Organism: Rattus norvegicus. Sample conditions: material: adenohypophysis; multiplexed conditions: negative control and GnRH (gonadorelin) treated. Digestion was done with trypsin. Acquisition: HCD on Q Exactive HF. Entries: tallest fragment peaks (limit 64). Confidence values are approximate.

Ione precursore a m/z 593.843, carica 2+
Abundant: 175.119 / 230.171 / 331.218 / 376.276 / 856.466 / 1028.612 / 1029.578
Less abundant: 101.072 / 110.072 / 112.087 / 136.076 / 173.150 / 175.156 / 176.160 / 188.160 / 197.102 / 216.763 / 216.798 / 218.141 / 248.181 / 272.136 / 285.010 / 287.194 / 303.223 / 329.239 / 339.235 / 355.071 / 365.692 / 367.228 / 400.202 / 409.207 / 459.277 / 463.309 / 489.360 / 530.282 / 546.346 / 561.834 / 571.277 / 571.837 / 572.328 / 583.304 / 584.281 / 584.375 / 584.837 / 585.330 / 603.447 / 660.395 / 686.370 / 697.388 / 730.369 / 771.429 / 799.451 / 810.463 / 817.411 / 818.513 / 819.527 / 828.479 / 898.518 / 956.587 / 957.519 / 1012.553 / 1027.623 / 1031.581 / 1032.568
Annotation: 112.087 [Imm-R-NH3] | 175.119 [y(1)] | 230.171 [whole tag] | 272.136 [y(2)-NH3] | 303.223 [a(1)] | 331.218 [b(1)] | 572.328 [b(4)] | 584.837 [parent-H2O²⁺] | 585.330 [parent-NH3²⁺] | 686.370 [b(5)] | 799.451 [b(6)] | 856.466 [y(8)] | 898.518 [b(7)] | 1012.553 [b(8)]
Suggested sequence: (+229.16)-TPSGNLVNR [very strong, 99%]
Modifications: a TMT 6/10/11-plex tag on the N-terminus
Chemical formula: C47[13C]4H88N15[15N]O16
Calculated mass: 1185.6669 Da
Intensity explained: 35%
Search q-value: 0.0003
Measured neutral mass: 1185.671 Da